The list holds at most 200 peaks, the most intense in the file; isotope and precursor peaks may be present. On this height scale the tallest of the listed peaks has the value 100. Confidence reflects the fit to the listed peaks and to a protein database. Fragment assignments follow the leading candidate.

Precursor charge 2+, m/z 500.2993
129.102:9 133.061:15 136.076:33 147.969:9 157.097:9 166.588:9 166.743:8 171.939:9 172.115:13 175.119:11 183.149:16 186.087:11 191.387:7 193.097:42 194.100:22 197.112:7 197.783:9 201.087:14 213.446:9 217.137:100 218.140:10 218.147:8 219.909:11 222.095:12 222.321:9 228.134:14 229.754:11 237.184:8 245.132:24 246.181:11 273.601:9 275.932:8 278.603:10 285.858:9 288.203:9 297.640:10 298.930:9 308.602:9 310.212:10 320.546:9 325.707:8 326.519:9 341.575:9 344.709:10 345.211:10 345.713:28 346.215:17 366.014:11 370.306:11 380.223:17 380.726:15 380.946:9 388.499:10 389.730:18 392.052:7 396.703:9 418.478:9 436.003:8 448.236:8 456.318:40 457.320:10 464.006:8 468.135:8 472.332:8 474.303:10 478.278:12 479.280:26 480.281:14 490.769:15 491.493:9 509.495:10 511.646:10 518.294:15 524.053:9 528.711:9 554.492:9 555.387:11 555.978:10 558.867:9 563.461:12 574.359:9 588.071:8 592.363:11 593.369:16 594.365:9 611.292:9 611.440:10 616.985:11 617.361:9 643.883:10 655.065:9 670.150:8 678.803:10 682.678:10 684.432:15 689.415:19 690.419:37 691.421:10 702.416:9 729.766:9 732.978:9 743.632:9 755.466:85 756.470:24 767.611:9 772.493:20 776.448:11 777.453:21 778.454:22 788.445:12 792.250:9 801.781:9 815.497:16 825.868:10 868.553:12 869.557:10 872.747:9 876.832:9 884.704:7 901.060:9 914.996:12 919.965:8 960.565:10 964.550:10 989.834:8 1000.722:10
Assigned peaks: 246.181 y2; 456.318 y4; 555.387 y5; 684.432 y6; 755.466 y7; 868.553 y8; 245.132 b2; 129.102 y1-H2O; 217.137 a2; 310.212 internal-VPI; 218.140 a2 isotope; 457.320 y4 isotope; 756.470 y7 isotope; 869.557 y8 isotope
Likeliest peptide: MLAEVPIVK (prob. 0.99)
Modified residues: none; Calculated monoisotopic mass: 998.5834 Da; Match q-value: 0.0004; Taxon: Chlamydomonas reinhardtii; Order taken from the database: P6-I7, V8-K9

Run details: The sample analysed here came from Chlamydomonas reinhardtii. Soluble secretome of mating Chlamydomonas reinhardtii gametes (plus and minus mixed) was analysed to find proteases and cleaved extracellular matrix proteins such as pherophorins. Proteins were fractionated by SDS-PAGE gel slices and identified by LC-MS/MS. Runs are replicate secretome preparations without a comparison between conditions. Recorded for this sample: material: soluble secretome of mating gametes; extract: SDS-PAGE gel slice, tryptic digest. Digested with trypsin. The instrument used was Orbitrap Fusion.